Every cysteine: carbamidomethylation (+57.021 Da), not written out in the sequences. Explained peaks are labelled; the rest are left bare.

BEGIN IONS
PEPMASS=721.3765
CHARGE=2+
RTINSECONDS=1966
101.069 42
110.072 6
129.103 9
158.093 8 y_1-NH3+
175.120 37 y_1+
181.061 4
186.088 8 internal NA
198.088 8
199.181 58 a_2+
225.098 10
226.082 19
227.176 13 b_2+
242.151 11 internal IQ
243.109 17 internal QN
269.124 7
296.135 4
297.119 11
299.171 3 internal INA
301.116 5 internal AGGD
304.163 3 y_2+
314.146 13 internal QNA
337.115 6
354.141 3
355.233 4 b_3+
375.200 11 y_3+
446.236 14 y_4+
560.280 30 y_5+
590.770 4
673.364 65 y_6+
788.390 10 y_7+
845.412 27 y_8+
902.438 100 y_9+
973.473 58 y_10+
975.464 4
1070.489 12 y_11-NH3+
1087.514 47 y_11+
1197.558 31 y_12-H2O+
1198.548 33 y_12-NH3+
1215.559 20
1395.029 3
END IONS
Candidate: LIQNAGGDINAAER - almost certain, 99%
Modified residues: none; Error: +4.4 ppm; Backbone bonds with an ion: 12 of 13; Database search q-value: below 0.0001; Protein match: ATP-dependent Clp protease ATP-binding subunit ClpX (clpX, A0A0B7GR45); Residues: 162-175; Residues the ladder does not order: none

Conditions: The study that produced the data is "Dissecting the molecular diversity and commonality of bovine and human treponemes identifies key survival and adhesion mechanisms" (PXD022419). Recorded for this sample: material: cell pellet. Digestion enzyme: trypsin. Note that the instrument was Q Exactive.